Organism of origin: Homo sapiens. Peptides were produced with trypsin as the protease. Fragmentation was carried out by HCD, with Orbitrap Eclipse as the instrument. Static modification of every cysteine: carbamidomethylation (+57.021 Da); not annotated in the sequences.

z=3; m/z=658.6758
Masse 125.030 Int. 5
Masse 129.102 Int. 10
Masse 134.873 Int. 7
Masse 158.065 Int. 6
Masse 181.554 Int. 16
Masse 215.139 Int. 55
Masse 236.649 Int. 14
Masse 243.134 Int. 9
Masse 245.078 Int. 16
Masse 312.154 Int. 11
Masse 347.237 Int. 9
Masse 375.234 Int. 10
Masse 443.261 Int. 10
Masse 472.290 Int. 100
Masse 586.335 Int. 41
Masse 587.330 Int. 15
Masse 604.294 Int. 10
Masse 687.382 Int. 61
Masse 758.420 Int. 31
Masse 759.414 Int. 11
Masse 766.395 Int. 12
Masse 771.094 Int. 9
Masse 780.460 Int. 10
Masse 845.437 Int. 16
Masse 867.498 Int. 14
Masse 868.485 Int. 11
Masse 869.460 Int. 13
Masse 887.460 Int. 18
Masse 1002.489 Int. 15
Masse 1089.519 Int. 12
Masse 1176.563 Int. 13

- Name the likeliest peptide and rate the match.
  #1 EISLKNLSSDEATNPISR | 99%

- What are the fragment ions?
  y4 (472.290) | y6 (687.382) | a2 (215.139) | y5 (586.335) | y7 (758.420) | y8 (887.460) | int(DE) (245.078) | y9 (1002.489) | b8-18 (867.498) | y4^2 (236.649) | y11 (1176.563) | y8-18 (869.460) | y10 (1089.519) | y14^2 (766.395) | b3-18 (312.154) | b8-17 (868.485) | y3 (375.234) | b7-18 (780.460) | b8^2 (443.261) | b2 (243.134)